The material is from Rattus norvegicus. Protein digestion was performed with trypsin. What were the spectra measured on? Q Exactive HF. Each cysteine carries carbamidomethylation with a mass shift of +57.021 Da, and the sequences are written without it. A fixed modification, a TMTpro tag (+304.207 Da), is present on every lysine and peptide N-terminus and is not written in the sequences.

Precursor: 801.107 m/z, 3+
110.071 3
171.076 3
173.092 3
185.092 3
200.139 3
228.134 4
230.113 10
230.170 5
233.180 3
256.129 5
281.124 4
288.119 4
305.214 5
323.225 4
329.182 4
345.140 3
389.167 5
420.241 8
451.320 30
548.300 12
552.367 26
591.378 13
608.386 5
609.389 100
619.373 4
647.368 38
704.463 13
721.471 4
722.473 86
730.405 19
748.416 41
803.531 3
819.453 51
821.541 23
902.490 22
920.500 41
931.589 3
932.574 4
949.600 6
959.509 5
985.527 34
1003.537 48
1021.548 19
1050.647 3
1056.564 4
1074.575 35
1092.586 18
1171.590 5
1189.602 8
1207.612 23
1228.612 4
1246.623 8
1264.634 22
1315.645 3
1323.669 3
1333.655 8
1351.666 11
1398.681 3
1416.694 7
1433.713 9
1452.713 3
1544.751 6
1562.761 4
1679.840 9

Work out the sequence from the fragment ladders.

In neutral form, the 3+ precursor at m/z 801.107 has a mass of 2400.299 Da.

y series, reading in from the C-terminus, initial value water plus a proton (19.018):
y1 451.320: +432.302 = K(+304.21)
y2 552.367: +101.047 = T
y3 609.389: +57.022 = G
y4 722.473: +113.084 = L/I
y5 821.541: +99.068 = V
y6 949.600: +128.059 = Q
y7 1050.647: +101.047 = T
Subtracting the last y ion from MH+: 1350.66 = a gap, not read here

b ladder from the N-terminus, baseline proton = 1.007:
b1 420.241: +419.234 = possibly D, after taking off the terminal +304.21
b2 548.300: +128.059 = Q
b3 647.368: +99.068 = V
b4 748.416: +101.048 = T
b5 819.453: +71.037 = A
b6 920.500: +101.047 = T
b7 1021.548: +101.048 = T
b8 1092.586: +71.038 = A
b9 1207.612: +115.026 = D
b10 1264.634: +57.022 = G
b11 1351.666: +87.032 = S
b12 1452.713: +101.047 = T
b14 1679.840: +227.127 = maybe A + R, or L/I + N, or Q + V; order not shown

That gives [419.234 Da]QVTATTADGSTQVLGTK; these steps do not settle the rest. I and L are not distinguished.

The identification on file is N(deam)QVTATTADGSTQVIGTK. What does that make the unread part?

(tmtpro)-N(deam) accounts for the 419.234 gap (calc. 419.234).
Total: 2400.299 Da calculated, 2400.299 Da from the precursor.

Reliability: 0.99
Peak annotations:
internal TA	173.092
internal QV-CO	200.139
internal QV	228.134
internal TQ	230.113
internal TAD	288.119
intact tag	305.214
internal QVT	329.182
internal TADG	345.140
internal TTAD	389.167
b1	420.241
y1	451.320
b2	548.300
y2	552.367
y3-H2O	591.378
y3	609.389
a3	619.373
b3	647.368
y4-H2O	704.463
y4	722.473
b4-H2O	730.405
b4	748.416
y5-H2O	803.531
b5	819.453
y5	821.541
b6-H2O	902.490
b6	920.500
y6-H2O	931.589
y6-NH3	932.574
y6	949.600
b7-H2O	1003.537
b7	1021.548
y7	1050.647
b8-H2O	1074.575
b8	1092.586
b9-H2O	1189.602
b9	1207.612
b10-H2O	1246.623
b10	1264.634
a11	1323.669
b11-H2O	1333.655
b11	1351.666
b12	1452.713
b13-H2O	1562.761
b14	1679.840